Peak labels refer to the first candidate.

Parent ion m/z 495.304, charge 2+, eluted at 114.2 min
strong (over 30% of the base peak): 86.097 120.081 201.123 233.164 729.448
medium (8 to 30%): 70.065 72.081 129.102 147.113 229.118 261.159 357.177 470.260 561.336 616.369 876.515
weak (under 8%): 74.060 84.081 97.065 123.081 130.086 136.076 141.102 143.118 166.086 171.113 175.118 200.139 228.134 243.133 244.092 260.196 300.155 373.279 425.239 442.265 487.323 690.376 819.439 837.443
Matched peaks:
- 147.113: y1+
- 260.196: y2+
- 373.279: y3+
- 487.323: y4+
- 616.369: y5+
- 729.448: y6+
- 876.515: y7+
- 261.159: b2+
- 129.102: y1-H2O+
- 130.086: y1-NH3+
- 233.164: a2+
- 200.139: int. NI-CO
- 228.134: int. NI
- 243.133: int. LE
- 244.092: int. EN
- 357.177: int. LEN
- 470.260: int. LENI
- 84.081: immonium K-NH3
- 86.097: immonium L/I
- 120.081: immonium F
Proposed peptide: LFLENILK
ID confidence: 99%
Modifications: none | Matched intensity: 72% | Bond coverage: 7 of 7 | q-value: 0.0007 | Organism: Mytilus edulis | Measured neutral mass: 988.593 Da | Residues the ladder does not order: none

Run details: The material is from Mytilus edulis. Recorded for this sample: material: digestive gland mitochondria; extract: phosphoprotein enrichment; treatment: normoxic control. Protease used: trypsin. Acquisition instrument: Q Exactive.